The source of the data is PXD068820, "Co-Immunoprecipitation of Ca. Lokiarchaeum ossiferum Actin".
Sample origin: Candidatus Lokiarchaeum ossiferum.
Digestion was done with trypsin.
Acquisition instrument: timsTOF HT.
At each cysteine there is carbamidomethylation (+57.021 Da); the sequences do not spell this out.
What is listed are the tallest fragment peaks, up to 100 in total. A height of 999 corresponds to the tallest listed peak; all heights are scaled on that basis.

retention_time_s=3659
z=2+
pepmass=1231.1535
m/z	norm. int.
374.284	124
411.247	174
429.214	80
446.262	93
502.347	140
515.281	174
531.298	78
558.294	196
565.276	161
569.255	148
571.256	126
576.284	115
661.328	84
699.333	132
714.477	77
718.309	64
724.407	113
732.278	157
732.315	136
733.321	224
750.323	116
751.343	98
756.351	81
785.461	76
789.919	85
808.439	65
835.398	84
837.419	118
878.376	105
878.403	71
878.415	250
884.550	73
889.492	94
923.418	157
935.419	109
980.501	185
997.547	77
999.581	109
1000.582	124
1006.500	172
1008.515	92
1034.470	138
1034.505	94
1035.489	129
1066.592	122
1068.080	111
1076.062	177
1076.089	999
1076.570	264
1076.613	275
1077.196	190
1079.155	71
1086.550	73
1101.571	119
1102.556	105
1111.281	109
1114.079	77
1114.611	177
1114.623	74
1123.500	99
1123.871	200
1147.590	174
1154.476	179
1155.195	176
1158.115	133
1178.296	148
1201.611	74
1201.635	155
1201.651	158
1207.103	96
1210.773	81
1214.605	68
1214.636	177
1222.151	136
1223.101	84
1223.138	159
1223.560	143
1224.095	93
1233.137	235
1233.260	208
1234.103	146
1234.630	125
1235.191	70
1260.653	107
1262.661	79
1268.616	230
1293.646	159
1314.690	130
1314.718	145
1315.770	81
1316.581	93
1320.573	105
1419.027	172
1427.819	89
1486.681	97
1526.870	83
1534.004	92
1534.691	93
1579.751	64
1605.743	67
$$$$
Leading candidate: FYPNVEQGVLISDDNVGIQLIK [0.90]
PTMs: none
Formula: C112H177N27O35
Calculated monoisotopic mass: 2460.2900 Da
Mass error: +1.0 ppm
Bond coverage: 9 of 21
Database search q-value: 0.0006
Taxon: Candidatus Lokiarchaeum
Neutral mass: 2460.292 Da
Residues whose order the peaks leave open: F1-Y2, P3-Q7, N15-K22
Ions assigned: 884.55 is y8 | 999.58 is y9 +D | 1114.61 is y10 +D | 1201.64 is y11 +S | 1314.72 is y12 +I | 1427.82 is y13 +L | 1526.87 is y14 +V | 1076.09 is y20^2 | 878.40 is b7 | 935.42 is b8 +G | 1034.51 is b9 +V | 1147.59 is b10 +L | 1260.65 is b11 +I | 733.32 is b6-NH3 | 1006.50 is a9 | 1222.15 is parent-H2O^2 | 1000.58 is y9 M+1